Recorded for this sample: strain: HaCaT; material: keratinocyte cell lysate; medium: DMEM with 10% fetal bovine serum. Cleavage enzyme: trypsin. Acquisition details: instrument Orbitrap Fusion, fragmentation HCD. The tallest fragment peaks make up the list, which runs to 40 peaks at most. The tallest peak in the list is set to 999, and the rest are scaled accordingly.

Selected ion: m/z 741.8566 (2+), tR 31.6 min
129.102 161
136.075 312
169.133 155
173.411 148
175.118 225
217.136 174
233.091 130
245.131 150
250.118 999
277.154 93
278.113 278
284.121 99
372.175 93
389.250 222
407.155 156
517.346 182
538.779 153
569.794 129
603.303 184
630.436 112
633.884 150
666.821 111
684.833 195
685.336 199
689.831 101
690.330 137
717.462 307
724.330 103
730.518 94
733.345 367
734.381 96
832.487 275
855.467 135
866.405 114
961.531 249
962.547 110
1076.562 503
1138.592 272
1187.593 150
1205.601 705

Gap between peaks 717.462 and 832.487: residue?
Gap 115.025: aspartate (D), residue mass 115.027.

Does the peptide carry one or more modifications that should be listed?
Modifications to report: none.

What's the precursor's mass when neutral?
The neutral mass is 1481.699 Da, from (m/z − 1.00728) × 2.

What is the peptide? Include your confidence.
{"NYEDEDSLKTLR": 0.99}

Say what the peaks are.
{"250.118": "a2", "1205.601": "y10", "1076.562": "y9", "733.345": "prec-NH3++", "136.075": "immonium Y", "717.462": "y6", "278.113": "b2", "832.487": "y7", "961.531": "y8", "175.118": "y1", "389.250": "y3", "685.336": "y11++ 13C", "684.833": "y11++", "603.303": "y10++", "517.346": "y4", "407.155": "b3", "538.779": "y9++", "1187.593": "y10-H2O"}

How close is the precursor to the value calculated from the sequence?
Calculated m/z 741.8572 implies an error of -0.8 ppm.

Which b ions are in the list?
b2 and b3.